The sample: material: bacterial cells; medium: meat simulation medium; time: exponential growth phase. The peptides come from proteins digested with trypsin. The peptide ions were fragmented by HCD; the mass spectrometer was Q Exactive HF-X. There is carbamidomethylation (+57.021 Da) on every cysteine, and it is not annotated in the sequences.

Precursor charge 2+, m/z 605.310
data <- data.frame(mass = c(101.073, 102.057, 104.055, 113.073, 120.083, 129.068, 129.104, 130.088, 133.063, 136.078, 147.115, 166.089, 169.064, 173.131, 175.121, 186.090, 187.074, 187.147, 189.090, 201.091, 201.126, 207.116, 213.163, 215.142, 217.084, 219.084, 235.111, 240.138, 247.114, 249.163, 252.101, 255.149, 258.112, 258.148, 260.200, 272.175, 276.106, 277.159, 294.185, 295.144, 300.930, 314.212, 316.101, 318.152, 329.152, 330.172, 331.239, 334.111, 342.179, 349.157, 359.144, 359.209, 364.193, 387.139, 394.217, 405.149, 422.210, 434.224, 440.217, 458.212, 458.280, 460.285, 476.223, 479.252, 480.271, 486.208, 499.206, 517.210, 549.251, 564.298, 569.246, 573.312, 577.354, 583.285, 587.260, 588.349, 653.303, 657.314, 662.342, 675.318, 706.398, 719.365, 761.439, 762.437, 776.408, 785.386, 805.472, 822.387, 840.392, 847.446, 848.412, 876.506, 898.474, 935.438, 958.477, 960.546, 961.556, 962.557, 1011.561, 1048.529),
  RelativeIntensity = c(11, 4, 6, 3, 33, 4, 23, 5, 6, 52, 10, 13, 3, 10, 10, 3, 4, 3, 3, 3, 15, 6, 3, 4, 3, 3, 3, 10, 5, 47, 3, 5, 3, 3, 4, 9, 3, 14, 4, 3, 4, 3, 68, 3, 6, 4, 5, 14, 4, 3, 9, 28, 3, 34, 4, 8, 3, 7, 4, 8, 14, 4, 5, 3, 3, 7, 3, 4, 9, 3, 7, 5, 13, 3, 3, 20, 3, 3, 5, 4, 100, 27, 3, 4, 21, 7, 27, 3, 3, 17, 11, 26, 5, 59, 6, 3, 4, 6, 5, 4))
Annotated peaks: 175.121 is y1+; 272.175 is y2+; 359.209 is y3+; 458.280 is y4+; 706.398 is y6+; 805.472 is y7+; 876.506 is y8+; 187.074 is b2+; 334.111 is b3+; 405.149 is b4+; 255.149 is y2-NH3+; 342.179 is y3-NH3+; 169.064 is b2-H2O+; 316.101 is b3-H2O+; 387.139 is b4-H2O+; 440.217 is b5-CH4SO+; 486.208 is b5-H2O+; 587.260 is b6-H2O+; 102.057 is a1+; 573.312 is precursor-CH4SO++; 276.106 is int. GM(+15.99)A; 318.152 is int. M(+15.99)AV; 104.055 is immonium M; 120.083 is immonium F
Sequence: EGM(+15.99)AVTFVSPR
Estimated probability: 99%
Formula: C52H84N14O17S
Monoisotopic mass: 1208.5860 Da
Bond coverage: 8 of 10
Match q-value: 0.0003
Protein match: DEAD-box ATP-dependent RNA helicase CshA (cshA, A0A2X0QDV6)
Position in protein: 337-347
Protein's organism: Brochothrix thermosphacta